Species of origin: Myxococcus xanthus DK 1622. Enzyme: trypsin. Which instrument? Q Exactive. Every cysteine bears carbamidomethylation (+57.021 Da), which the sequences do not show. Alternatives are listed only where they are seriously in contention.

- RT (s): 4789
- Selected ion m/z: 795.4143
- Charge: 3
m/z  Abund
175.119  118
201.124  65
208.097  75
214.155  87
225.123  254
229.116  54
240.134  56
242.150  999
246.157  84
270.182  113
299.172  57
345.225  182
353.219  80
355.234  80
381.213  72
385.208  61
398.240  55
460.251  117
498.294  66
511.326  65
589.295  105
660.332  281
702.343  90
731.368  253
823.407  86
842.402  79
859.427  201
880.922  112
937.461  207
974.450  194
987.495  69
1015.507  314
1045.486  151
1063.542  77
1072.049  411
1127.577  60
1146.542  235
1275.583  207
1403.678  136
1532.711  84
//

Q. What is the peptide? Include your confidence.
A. IQLGVLDLEKETADQAAEDVAR
Confidence: 0.99

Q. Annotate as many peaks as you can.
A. {"y1": 175.119, "y2": 246.157, "y3": 345.225, "y4": 460.251, "y5": 589.295, "y6": 660.332, "y7": 731.368, "y8": 859.427, "y9": 974.450, "y10": 1045.486, "y11": 1146.542, "y12": 1275.583, "y13": 1403.678, "y13++": 702.343, "y14": 1532.711, "y15++": 823.407, "y16++": 880.922, "y17++": 937.461, "y19++": 1015.507, "y20++": 1072.049, "b2": 242.150, "b3": 355.234, "b5": 511.326, "y8-NH3": 842.402, "y20-NH3++": 1063.542, "b2-NH3": 225.123, "a2": 214.155, "int. LD-CO": 201.124, "int. LD": 229.116, "int. LGV": 270.182, "int. QLG": 299.172, "int. GVLD": 385.208, "int. QLGV": 398.240}